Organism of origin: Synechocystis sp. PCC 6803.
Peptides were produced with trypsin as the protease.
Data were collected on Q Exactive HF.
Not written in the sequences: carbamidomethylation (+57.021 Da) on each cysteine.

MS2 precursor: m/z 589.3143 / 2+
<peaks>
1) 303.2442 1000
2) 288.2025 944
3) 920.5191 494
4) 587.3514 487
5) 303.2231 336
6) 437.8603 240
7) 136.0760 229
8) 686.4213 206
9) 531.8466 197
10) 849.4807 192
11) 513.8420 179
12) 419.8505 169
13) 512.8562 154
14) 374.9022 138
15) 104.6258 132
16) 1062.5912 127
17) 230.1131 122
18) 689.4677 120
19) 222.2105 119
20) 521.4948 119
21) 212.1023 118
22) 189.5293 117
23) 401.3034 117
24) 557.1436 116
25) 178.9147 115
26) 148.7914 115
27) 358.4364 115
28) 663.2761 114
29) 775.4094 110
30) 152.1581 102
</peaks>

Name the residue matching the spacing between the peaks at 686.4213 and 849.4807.
Gap of 163.0594 observed, consistent with residue mass 163.0633 for tyrosine (Y).

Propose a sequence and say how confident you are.
QEAYVAIDLR (prob. 99%)

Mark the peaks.
288.20 y2; 587.35 y5; 686.42 y6; 849.48 y7; 920.52 y8; 775.41 b7; 230.11 a2; 136.08 Y immonium

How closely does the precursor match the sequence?
The deviation from the calculated m/z of 589.3142 is +0.1 ppm.

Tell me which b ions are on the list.
b7.